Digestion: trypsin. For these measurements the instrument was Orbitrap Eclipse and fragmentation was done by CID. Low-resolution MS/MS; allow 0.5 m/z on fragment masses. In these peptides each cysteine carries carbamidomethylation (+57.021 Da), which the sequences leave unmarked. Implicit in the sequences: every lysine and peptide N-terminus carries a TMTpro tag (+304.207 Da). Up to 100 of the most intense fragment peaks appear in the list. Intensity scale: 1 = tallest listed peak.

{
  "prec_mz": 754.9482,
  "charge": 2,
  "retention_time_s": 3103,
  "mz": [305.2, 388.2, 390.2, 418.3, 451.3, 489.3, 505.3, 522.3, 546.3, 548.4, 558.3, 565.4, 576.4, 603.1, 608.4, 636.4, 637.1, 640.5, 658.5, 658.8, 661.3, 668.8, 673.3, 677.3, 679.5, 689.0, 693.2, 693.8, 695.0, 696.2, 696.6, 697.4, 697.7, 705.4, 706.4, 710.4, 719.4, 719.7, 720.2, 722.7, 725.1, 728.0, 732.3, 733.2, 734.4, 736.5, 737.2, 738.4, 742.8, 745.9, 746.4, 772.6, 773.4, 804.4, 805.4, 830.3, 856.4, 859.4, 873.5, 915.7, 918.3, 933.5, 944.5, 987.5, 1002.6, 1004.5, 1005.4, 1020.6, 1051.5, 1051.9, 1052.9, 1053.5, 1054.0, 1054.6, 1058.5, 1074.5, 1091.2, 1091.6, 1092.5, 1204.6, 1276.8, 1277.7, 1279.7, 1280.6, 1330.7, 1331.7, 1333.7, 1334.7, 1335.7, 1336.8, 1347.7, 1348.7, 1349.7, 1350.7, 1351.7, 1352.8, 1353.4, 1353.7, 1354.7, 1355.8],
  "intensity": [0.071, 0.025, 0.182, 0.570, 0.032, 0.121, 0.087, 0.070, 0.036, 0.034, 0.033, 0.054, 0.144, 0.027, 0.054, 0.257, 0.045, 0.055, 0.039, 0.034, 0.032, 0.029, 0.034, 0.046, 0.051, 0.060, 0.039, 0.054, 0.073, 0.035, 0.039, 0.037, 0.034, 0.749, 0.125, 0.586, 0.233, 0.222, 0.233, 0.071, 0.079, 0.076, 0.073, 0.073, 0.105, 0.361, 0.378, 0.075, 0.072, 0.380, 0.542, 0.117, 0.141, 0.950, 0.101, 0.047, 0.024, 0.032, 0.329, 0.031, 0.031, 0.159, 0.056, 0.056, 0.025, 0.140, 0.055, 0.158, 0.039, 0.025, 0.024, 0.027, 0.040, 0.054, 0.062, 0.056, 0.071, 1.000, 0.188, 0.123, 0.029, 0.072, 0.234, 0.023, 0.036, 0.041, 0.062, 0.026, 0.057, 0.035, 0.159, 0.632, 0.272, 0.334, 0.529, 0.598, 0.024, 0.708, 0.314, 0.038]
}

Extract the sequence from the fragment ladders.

With a charge of 2+, the precursor at m/z 754.9482 amounts to 1507.882 Da as a neutral molecule.

We read the y series from the C-terminus, starting from water plus a proton (19.018):
y1 451.3: +432.3 = K(+304.21)
y2 565.4: +114.1 = N
y3 679.5: +114.1 = N
y4 736.5: +57.0 = G
y5 873.5: +137.0 = H
y6 1020.6: +147.1 = F
y7 1091.6: +71.0 = A
Whole peptide (MH+) minus the last y ion: 417.3 = L/I with the terminal +304.21

b fragments, read from the N-terminus, starting with one proton (1.007):
b1 418.3: +417.3 = L/I with the terminal +304.21
b2 489.3: +71.0 = A
b3 636.4: +147.1 = F
b4 773.4: +137.0 = H
b6 944.5: +171.1 = a gap that fits G + N (order open)
b7 1058.5: +114.0 = N
Step from the last b ion to MH+ less water: 432.4 = K(+304.21)

It matches IAFHGNNK, which is 1507.876 Da by calculation. The ladders do not distinguish L from I.

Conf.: confident
Peak annotations:
451.3,y1+
565.4,y2+
679.5,y3+
736.5,y4+
873.5,y5+
1020.6,y6+
1091.6,y7+
546.3,y7++
418.3,b1+
489.3,b2+
636.4,b3+
773.4,b4+
944.5,b6+
1058.5,b7+
719.4,y4-NH3+
1002.6,y6-H2O+
1074.5,y7-NH3+
390.2,a1+
608.4,a3+
746.4,precursor-H2O++
1092.5,y7+ iso1